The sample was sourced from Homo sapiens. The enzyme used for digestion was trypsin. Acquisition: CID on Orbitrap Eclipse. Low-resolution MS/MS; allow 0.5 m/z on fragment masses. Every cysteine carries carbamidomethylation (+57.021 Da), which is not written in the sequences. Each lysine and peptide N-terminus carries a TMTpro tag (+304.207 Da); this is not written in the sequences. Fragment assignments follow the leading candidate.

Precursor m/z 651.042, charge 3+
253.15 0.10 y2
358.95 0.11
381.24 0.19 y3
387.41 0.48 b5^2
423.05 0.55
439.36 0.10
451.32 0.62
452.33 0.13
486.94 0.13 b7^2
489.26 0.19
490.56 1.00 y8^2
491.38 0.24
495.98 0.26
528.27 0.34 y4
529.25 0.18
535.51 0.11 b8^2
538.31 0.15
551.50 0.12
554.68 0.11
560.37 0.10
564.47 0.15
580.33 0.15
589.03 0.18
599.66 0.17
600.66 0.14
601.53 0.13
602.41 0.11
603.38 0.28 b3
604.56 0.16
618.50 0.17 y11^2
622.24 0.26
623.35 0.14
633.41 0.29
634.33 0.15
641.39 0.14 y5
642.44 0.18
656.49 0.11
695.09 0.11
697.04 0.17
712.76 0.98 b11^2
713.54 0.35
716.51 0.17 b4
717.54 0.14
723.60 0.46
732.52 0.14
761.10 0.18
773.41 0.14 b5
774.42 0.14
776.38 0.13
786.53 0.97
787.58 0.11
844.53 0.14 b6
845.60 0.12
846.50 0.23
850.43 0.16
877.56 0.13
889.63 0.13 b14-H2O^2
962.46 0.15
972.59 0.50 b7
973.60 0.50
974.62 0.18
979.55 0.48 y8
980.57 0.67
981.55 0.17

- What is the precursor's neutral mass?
  1950.104 Da; that is (m/z − 1.00728) times 3.

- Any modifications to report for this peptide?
  No, nothing to report.

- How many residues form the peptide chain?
  It has 15 residues.

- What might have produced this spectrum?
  {"QGILGAQPQLIFQPH": 0.99}

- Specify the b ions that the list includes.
  b3, b4, b5, b6, b7, b8 and b11.

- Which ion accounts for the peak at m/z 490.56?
  The ion at m/z 490.56 is y8^2, corresponding to the last 8 residues (PQLIFQPH), charge 2+.

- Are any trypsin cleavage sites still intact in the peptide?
  None present.